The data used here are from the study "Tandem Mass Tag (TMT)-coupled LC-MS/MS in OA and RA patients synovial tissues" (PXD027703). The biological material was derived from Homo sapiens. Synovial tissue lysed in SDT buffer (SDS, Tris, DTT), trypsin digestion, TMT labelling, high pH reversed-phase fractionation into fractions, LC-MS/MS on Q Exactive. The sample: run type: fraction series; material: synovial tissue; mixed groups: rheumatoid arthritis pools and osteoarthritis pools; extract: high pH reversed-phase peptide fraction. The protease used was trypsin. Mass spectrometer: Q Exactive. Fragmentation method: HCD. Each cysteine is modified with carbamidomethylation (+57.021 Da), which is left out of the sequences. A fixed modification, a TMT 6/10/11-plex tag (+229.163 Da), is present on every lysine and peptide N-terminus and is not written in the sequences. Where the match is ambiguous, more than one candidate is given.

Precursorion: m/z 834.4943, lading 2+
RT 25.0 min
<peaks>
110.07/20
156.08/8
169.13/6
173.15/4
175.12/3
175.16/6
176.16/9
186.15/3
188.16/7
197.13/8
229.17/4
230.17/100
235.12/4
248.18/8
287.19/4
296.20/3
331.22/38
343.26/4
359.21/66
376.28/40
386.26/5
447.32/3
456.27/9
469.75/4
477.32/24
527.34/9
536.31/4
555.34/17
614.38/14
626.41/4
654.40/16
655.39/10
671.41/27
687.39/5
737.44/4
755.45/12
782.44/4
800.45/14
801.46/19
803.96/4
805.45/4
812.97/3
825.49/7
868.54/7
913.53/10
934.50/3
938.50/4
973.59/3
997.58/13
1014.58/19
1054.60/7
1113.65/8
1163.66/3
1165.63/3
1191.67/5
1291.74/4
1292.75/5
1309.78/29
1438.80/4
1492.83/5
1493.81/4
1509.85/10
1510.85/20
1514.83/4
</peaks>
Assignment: EPVVTLEGHTK [0.99]
Mods: only the fixed ones
Precursor error: +4.8 ppm
Cleavages seen: 10 of 10
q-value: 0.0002
Precursor neutral mass: 1666.974 Da
Order not fixed by the main ion series: none
What each peak is:
110.07	imm. H
169.13	internal PV-CO
197.13	internal PV
230.17	cleaved tag
296.20	internal PVV
331.22	a1
359.21	b1
376.28	y1
456.27	b2
477.32	y2
527.34	a3
555.34	b3
614.38	y3
626.41	a4
654.40	b4
655.39	y10(2+)
671.41	y4
737.44	b5-H2O
755.45	b5
782.44	y5-H2O
800.45	y5
825.49	prec-H2O(2+)
868.54	b6
913.53	y6
997.58	b7
1014.58	y7
1054.60	b8
1113.65	y8
1163.66	a9
1191.67	b9
1292.75	y10-NH3
1309.78	y10